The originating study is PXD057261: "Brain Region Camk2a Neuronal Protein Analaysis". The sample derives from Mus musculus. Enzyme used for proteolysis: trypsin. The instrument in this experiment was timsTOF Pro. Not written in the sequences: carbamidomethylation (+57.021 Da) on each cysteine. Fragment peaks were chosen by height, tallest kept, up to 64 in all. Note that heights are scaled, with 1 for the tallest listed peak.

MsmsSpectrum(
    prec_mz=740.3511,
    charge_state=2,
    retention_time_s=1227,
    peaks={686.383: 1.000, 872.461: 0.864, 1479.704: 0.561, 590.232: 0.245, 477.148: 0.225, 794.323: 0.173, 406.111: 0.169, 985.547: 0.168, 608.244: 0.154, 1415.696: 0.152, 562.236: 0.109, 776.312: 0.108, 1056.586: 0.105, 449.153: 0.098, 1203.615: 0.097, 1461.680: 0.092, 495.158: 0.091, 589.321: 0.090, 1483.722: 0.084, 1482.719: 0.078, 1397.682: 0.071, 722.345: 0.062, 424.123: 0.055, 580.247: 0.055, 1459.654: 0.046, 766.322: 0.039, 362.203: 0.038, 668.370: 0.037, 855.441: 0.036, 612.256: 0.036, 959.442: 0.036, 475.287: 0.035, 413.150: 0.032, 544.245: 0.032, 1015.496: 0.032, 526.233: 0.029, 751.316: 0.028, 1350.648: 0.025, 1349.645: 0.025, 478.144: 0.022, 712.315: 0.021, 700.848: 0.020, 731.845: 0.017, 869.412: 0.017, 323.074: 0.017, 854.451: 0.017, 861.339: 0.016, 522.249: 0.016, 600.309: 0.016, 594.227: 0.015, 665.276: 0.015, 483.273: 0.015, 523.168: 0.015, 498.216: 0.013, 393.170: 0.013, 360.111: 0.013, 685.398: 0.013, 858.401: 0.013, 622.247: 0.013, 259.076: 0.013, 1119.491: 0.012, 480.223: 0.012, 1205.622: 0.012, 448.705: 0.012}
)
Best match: EM[Oxidation]M[Oxidation]AIWPNLSQK, secure, 99%
Elemental formula: C64H102N16O20S2 | Calculated monoisotopic mass: 1478.6898 Da | Precursor mass error: -1.4 ppm | Protein match: Voltage-dependent P/Q-type calcium channel subunit alpha-1A (Cacna1a, P97445) | Residues: 1877-1888 | Organism: Mus musculus | Neutral mass: 1478.688 Da
Ion assignments:
259.076	b2-H2O
362.203	y3
406.111	b3-H2O
424.123	b3
475.287	y4
477.148	b4-H2O
495.158	b4
544.245	b5-CH4SO
580.247	a5
589.321	y5
590.232	b5-H2O
608.244	b5
668.370	y6-H2O
686.383	y6
731.845	parent-NH3(2+)
766.322	a6
776.312	b6-H2O
794.323	b6
854.451	y7-H2O
855.441	y7-NH3
872.461	y7
985.547	y8
1056.586	y9
1203.615	y10
1350.648	y11
1479.704	parent